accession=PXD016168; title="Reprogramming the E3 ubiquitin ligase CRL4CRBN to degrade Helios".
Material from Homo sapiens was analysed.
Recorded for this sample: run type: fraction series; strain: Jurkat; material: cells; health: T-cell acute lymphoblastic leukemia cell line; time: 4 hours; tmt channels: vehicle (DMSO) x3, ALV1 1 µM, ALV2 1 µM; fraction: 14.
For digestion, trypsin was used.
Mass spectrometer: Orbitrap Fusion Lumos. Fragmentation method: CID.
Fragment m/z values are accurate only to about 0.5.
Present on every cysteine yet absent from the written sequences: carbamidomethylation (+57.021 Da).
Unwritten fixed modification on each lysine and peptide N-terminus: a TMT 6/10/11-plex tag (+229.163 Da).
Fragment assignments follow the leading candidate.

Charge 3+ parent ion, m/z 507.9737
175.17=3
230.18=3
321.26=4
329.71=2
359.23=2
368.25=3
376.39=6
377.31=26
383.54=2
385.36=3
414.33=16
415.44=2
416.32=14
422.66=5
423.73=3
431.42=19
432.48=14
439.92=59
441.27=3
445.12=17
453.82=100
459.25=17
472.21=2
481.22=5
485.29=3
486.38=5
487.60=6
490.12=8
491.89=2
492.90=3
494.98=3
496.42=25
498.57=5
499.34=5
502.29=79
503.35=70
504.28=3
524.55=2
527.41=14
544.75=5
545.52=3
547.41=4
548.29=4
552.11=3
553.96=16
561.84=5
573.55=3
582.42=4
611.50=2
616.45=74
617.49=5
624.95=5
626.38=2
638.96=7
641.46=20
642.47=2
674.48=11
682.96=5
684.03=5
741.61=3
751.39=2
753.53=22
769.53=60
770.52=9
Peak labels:
  175.17 y1 +R
  359.23 y3 +LA
  416.32 y4 +G
  503.35 y5 +S
  616.45 y6 +L
  753.53 y7 +H
  377.31 y7²⁺
  441.27 y8²⁺ +Q
  611.50 y11²⁺ +LIN
  414.33 b2 +AL
  527.41 b3 +I
  641.46 b4 +N
  769.53 b5 +Q
  453.82 b6²⁺ +H
  553.96 b8²⁺ +LS
  582.42 b9²⁺ +G
  638.96 b10²⁺ +L
  674.48 b11²⁺ +A
  485.29 y5-H2O
  502.29 prec-H2O³⁺
  415.44 b2 13C
  504.28 y5 13C
  617.49 y6 13C
  642.47 b4 13C
  770.52 b5 13C
Interpretation: ALINQHLSGLAR, high, 99%
PTMs: only the fixed ones; Chemical formula: C64[13C]4H117N20[15N]O18; Theoretical neutral mass: 1520.8990 Da; Share of listed intensity explained: 67%; Cleavages seen: 11 of 11; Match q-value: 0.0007; Neutral mass: 1520.899 Da; Termini: one end was not made by the enzyme